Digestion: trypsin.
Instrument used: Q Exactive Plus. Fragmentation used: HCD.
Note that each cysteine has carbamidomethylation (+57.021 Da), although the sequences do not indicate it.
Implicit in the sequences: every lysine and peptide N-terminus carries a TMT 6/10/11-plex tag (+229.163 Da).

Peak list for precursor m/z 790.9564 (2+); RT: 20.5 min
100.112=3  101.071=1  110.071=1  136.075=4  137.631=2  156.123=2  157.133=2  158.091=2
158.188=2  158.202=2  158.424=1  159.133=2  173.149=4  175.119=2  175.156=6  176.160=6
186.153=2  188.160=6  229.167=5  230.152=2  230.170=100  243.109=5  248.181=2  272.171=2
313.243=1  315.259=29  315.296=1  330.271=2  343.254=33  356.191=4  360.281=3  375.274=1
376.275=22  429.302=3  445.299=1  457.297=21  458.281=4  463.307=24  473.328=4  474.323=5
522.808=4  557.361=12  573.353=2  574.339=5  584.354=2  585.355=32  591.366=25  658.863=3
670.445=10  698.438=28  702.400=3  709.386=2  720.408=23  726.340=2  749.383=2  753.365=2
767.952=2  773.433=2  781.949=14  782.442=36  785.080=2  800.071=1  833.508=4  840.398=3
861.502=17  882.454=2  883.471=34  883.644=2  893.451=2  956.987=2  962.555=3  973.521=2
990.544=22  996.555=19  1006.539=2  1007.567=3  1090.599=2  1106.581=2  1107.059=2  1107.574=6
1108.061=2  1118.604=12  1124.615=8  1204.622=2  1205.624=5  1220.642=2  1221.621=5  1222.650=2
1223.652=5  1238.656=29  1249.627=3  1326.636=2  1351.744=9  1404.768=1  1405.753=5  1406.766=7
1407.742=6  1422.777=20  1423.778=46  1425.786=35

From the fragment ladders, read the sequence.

With a charge of 2+, the precursor at m/z 790.9564 amounts to 1579.898 Da as a neutral molecule.

In the y series, reading runs from the C-terminus and begins at water plus a proton (19.018):
y1 376.275: +357.257 = K(+229.16)
y2 463.307: +87.032 = S
y3 591.366: +128.059 = Q
y4 720.408: +129.042 = E
y5 883.471: +163.063 = Y
y6 996.555: +113.084 = L/I
y7 1124.615: +128.060 = Q
y8 1238.656: +114.041 = N
The last y ion falls 342.25 short of MH+, which corresponds to L/I with the terminal +229.16

In the b series, reading runs from the N-terminus and begins at a proton (1.007):
b1 343.254: +342.247 = L/I with the terminal +229.16
b2 457.297: +114.043 = N
b3 585.355: +128.058 = Q
b4 698.438: +113.083 = L/I
b5 861.502: +163.064 = Y
b6 990.544: +129.042 = E
b7 1118.604: +128.060 = Q
b8 1205.624: +87.020 = S
Difference between MH+ less water and the last b ion: 357.27 = K(+229.16)

Answer: the peptide is INQLYEQSK, with calculated mass 1579.898 Da. Note that the steps do not separate L from I.

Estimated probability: 99%
Ions assigned: 376.275 = y_1, 463.307 = y_2, 591.366 = y_3, 720.408 = y_4, 883.471 = y_5, 996.555 = y_6, 1124.615 = y_7, 1238.656 = y_8, 343.254 = b_1, 457.297 = b_2, 585.355 = b_3, 698.438 = b_4, 861.502 = b_5, 990.544 = b_6, 1118.604 = b_7, 1205.624 = b_8, 445.299 = y_2-H2O, 573.353 = y_3-H2O, 574.339 = y_3-NH3, 702.400 = y_4-H2O, 1220.642 = y_8-H2O, 1221.621 = y_8-NH3, 973.521 = b_6-NH3, 315.259 = a_1, 429.302 = a_2, 557.361 = a_3, 670.445 = a_4, 833.508 = a_5, 962.555 = a_6, 781.949 = precursor-H2O(2+), 782.442 = precursor-NH3(2+), 243.109 = internal-NQ, 356.191 = internal-NQL, 101.071 = Q immonium, 136.075 = Y immonium, 230.170 = intact tag